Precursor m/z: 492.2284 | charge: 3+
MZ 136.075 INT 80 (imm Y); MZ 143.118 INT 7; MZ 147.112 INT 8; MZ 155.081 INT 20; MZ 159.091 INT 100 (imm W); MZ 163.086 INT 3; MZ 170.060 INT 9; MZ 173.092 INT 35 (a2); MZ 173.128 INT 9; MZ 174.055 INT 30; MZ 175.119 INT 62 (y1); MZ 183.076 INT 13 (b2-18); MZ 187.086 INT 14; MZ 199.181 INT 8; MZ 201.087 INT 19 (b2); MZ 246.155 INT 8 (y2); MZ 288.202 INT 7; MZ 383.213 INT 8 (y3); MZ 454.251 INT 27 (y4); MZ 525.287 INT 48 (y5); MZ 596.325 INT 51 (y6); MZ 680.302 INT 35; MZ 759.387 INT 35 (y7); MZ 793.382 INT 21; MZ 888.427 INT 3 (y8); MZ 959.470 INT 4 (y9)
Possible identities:
#1 EAWEAEYAAAHAR - 99%
PTMs: none
Theoretical neutral mass: 1473.6637 Da
Mass error: -0.2 ppm
Explained intensity: 74%
Observed mass: 1473.663 Da
Order taken from the database: E1-A2, W3-E4

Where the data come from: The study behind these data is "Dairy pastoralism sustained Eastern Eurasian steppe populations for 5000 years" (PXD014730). Conditions of this sample: organism: Homo sapiens (ancient); material: dental calculus; extract: demineralized, SP3 protein extraction. Proteins were proteolysed with trypsin. Tandem mass spectra were obtained on Q Exactive.